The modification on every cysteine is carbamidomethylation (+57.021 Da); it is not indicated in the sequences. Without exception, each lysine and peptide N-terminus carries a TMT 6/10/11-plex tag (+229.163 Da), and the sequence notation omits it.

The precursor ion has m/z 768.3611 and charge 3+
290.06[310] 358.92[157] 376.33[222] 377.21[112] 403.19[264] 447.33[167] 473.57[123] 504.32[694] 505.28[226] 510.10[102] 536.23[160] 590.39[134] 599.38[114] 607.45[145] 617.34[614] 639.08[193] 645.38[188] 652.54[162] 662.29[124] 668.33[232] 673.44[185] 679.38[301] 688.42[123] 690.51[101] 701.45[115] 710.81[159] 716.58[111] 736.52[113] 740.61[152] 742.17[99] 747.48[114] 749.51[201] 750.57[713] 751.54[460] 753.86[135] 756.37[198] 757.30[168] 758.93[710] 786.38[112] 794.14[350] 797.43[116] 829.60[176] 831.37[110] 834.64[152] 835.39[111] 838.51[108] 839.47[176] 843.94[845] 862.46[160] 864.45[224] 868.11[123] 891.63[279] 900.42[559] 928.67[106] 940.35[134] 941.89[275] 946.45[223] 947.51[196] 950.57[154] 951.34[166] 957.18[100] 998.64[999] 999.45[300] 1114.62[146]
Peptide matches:
#1 FYVEACDDGADDVLTIDR: secure
Precursor mass error: -0.5 ppm | From protein: Phosphatidylinositol-3-phosphatase SAC1 (SACM1L, Q9NTJ5) | Position in protein: 18-35 | Organism: Homo sapiens | Measured neutral mass: 2302.061 Da | Order not fixed by the main ion series: F1-A5, C6-A10, D17-R18
Ions assigned: 290.06 = y2, 403.19 = y3, 504.32 = y4, 505.28 = y4 isotope, 617.34 = y5, 679.38 = b10++, 794.14 = b12++, 831.37 = y7, 839.47 = b5, 843.94 = b13++, 900.42 = b14++, 946.45 = y8, 998.64 = b16-H2O++

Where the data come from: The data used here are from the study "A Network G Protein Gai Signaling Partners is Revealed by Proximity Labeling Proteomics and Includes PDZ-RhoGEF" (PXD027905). This one is from Homo sapiens. Proteins were subjected to digestion with trypsin. Peptides were fragmented with CID and the spectra were recorded on Orbitrap Fusion. MS2 resolution: low (0.5 m/z tolerance).